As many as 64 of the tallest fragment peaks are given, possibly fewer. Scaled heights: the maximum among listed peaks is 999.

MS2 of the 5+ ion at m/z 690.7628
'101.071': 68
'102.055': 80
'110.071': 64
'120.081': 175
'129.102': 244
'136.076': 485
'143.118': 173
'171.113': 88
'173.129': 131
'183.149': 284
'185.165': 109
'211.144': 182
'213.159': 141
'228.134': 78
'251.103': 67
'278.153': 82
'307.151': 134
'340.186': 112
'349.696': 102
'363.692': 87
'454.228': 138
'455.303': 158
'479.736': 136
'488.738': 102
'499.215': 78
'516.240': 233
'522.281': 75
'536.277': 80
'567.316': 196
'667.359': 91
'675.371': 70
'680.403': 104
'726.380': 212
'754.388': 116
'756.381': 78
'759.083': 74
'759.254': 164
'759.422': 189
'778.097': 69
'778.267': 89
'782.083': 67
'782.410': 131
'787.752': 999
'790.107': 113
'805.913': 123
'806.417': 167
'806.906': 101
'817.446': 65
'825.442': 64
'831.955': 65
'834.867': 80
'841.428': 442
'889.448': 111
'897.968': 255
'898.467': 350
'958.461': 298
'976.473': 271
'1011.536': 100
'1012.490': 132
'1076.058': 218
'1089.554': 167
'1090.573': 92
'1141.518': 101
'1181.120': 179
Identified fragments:
- 101.071: immonium Q
- 102.055: immonium E
- 120.081: immonium F
- 136.076: immonium Y
- 143.118: int AV-CO
- 171.113: int AV
- 183.149: int PL-CO
- 211.144: int PL
- 228.134: int NI
- 251.103: int YS
- 307.151: b6^2
- 340.186: int PIE
- 363.692: b7^2
- 454.228: int DQPL
- 479.736: b9-H2O^2
- 488.738: b9^2
- 499.215: b5-NH3
- 516.240: b5
- 536.277: b10-H2O^2
- 567.316: int PIENI
- 667.359: y5
- 726.380: b7
- 754.388: y6
- 756.381: y12^2
- 787.752: y20^3
- 805.913: y13^2
- 806.417: y13^2 iso1
- 825.442: y21^3
- 841.428: y14^2
- 889.448: b8
- 897.968: y15^2
- 898.467: y15^2 iso1
- 958.461: b9-H2O
- 976.473: b9
- 1011.536: y17^2
- 1012.490: y8
- 1076.058: y18^2
- 1089.554: b10
- 1141.518: y9
- 1181.120: y20^2
Possible peptides: {"SKGDQPLYSIPIENILAVEKLEEESFKMKN": "99%"}
Modified residues: none
Elemental formula: C154H249N37O50S
Calculated mass: 3448.7800 Da
Intensity explained: 74%
Bond coverage: 16 of 29
From protein: Ras GTPase-activating protein 3 (RASA3, Q14644)
Protein positions: 615-644
Taxon: Homo sapiens
Measured neutral mass: 3448.778 Da
Residues whose order the peaks leave open: S1-Q5, P11-I12, N14-I15, E19-L21, F26-N30

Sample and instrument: The sample originates from Homo sapiens. This is a methods study that refines preparation of the anti-K-GG (di-glycine remnant) antibody for routine enrichment and quantification of ubiquitination sites. Triple-SILAC Jurkat cells were left untreated or treated with the proteasome inhibitor MG132 or the deubiquitinase inhibitor PR-619, K-GG enriched and fractionated by basic reversed-phase chromatography. Separate runs titrate the protein input amount and the amount of crosslinked antibody. Sample details: extract: K-GG peptide immunoprecipitation; treatment: none. These are HCD spectra.